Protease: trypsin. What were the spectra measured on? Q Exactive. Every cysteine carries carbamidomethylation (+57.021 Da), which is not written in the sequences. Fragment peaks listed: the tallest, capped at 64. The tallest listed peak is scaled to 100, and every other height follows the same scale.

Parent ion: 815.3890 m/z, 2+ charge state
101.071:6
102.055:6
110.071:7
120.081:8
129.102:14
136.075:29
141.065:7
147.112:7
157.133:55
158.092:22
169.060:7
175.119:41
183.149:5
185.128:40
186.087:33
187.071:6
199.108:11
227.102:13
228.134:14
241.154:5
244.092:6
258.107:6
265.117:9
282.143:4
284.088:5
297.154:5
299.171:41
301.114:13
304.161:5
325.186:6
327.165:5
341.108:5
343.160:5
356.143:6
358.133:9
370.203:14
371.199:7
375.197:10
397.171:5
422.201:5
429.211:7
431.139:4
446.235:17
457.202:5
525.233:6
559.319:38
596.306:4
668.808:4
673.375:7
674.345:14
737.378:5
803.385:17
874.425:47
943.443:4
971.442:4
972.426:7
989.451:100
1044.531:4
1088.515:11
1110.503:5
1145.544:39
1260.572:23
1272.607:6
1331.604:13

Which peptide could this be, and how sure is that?
#1 ALNADGVN(deam)AEDIAAER, probability 0.99

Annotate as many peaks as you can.
175.119 y1 | 304.161 y2 | 375.197 y3 | 446.235 y4 | 559.319 y5 | 674.345 y6 | 803.385 y7 | 874.425 y8 | 989.451 y9 | 1088.515 y10 | 1145.544 y11 | 1260.572 y12 | 1331.604 y13 | 185.128 b2 | 299.171 b3 | 158.092 y1-NH3 | 429.211 y4-NH3 | 971.442 y9-H2O | 972.426 y9-NH3 | 282.143 b3-NH3 | 525.233 b6-NH3 | 157.133 a2 | 186.087 int(NA) | 187.071 int(AD) | 228.134 int(LN) | 244.092 int(ADG) | 301.114 int(NAD) | 343.160 int(ADGV) | 358.133 int(NADG) | 431.139 int(N(deam)AED) | 102.055 Imm-E

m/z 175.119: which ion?
m/z: 175.119 | Ion: y1 | Description: the last residue (R), charge 1+

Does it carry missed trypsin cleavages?
No missed sites.

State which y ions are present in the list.
y1, y2, y3, y4, y5, y6, y7, y8, y9, y10, y11, y12 and y13.